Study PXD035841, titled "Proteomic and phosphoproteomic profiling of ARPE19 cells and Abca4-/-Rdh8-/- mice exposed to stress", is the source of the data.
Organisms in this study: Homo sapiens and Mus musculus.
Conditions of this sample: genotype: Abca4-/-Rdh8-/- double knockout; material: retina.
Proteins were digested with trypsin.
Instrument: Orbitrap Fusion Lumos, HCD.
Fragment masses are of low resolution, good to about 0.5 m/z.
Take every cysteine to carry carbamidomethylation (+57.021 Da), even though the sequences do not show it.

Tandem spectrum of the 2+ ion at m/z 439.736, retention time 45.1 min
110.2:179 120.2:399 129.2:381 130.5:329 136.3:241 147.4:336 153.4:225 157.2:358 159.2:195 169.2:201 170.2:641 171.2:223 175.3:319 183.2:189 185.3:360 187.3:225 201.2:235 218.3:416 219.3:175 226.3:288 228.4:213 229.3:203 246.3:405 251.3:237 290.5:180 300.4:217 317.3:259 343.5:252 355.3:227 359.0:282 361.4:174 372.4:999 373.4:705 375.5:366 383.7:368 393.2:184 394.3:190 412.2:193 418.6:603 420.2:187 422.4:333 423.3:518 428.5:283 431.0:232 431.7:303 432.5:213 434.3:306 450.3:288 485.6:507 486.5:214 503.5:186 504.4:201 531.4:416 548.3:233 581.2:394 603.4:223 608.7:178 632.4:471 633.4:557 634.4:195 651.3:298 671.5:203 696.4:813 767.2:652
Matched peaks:
120.2,imm F
147.4,y_1
153.4,b_2-H2O
228.4,b_3 or y_2-H2O
246.3,y_2
375.5,y_3 or b_4
431.0,parent-H2O++
504.4,y_4 or b_5
633.4,b_6
634.4,b_6 isotope
651.3,y_5
Hits:
1. IGGFEEVK - probable
2. NMFLPQK as its M+1 isotope - unlikely
The evidence is split between these peptides.
Chemical formula: C40H63N9O13; Calculated mass: 877.4545 Da; Backbone bonds with an ion: 3 of 7; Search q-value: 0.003; Precursor neutral mass: 877.457 Da